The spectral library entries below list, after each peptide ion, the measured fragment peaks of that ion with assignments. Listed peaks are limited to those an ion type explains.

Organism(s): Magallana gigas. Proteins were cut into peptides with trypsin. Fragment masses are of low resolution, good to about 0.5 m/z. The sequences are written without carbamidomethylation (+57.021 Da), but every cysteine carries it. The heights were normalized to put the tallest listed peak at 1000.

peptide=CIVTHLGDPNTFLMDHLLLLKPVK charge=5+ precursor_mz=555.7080
- 246.2=139 "y2"
- 448.9=189 "b8^2"
- 474.1=125 "b4 or y12^3"
- 604.9=374 "b11^2"
- 654.1=645 "y11^2"
- 678.5=117 "b12^2"
- 684.6=75 "y18^3"
- 710.6=1000 "y12^2"
- 722.3=73 "y19^3"
- 784.2=315 "y13^2"
- 834.6=89 "y14^2 or y22^3"
- 896.4=104 "b8"
P(correct): 99%

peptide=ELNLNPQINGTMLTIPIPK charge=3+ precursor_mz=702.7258
- 244.2=131 "y2"
- 339.2=97 "y3-H2O or b3-H2O"
- 454.3=280 "y4"
- 455.3=80 "y4 isotope"
- 567.3=277 "y5"
- 584.2=350 "b5"
- 654.5=316 "b12-H2O^2"
- 663.6=81 "b12^2"
- 668.4=434 "y6"
- 669.4=130 "y6 isotope"
- 719.8=98 "b13^2"
- 761.8=489 "y14^2 or b14-H2O^2"
- 770.5=297 "b14^2"
- 781.5=355 "y7"
- 782.5=124 "y7 isotope"
- 818.1=1000 "b15-H2O^2"
- 826.7=334 "b15^2"
- 912.4=123 "y8"
- 932.2=655 "b17^2"
P(correct): 99%